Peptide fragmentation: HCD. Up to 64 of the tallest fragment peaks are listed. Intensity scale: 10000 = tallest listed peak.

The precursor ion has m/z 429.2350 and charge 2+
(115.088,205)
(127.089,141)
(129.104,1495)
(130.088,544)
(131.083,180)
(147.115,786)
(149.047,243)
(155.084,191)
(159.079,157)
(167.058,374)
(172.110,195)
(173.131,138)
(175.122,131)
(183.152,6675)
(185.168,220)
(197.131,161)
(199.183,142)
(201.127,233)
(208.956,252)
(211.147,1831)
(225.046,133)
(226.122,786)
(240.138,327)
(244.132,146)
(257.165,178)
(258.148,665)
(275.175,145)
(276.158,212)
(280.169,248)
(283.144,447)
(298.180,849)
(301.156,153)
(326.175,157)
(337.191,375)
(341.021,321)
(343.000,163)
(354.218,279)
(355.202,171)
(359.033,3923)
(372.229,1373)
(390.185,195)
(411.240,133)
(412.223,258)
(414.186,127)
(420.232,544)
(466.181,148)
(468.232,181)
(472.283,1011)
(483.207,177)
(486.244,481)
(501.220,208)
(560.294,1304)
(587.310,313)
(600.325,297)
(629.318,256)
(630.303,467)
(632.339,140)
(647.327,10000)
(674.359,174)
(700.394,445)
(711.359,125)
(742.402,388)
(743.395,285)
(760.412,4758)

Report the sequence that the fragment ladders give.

The neutral mass of the precursor (m/z 429.2350, 2+) is 856.455 Da.

y ladder, read from the C-terminal end, beginning with water plus a proton (19.018):
y1 147.115: +128.097 = K
y2 275.175: +128.060 = Q
y3 372.229: +97.054 = P
y5 560.294: +188.065 = a gap that could be G + M, or S + T
y6 647.327: +87.033 = S
y7 760.412: +113.085 = L/I
From the end of the y ladder to the whole peptide (MH+): 97.05 = P

The b-ion series, read from the N-terminus, with a start of 1.007 (one proton):
b2 211.147: +210.140 = a gap that could be L/I + P
b3 298.180: +87.033 = S
b5 486.244: +188.064 = a gap that could be G + M, or S + T
b7 711.359: +225.115 = a gap that could be P + Q
What is left from the last b ion to MH+ less water: 128.09 = K

Sequence with mass gaps: PLS[gap 188.064]PQK. I and L are not distinguished.

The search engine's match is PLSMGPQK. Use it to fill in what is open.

188.064: MG, 188.062 by calculation
Calculated mass 856.448 Da; observed 856.455 Da.

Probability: 0.99
Fragment matches: 127.089: int. GP-CO, 129.104: y1-H2O, 130.088: y1-NH3, 147.115: y1, 155.084: int. GP, 173.131: int. LS-CO, 183.152: a2, 201.127: int. LS, 211.147: b2, 226.122: int. PQ, 257.165: y2-H2O, 258.148: y2-NH3, 275.175: y2, 280.169: b3-H2O, 283.144: int. GPQ, 298.180: b3, 354.218: y3-H2O, 355.202: y3-NH3, 372.229: y3, 411.240: y4-H2O, 412.223: y4-NH3, 414.186: int. MGPQ, 420.232: precursor-H2O++, 468.232: b5-H2O, 486.244: b5, 560.294: y5, 629.318: y6-H2O, 630.303: y6-NH3, 647.327: y6, 711.359: b7, 742.402: y7-H2O, 760.412: y7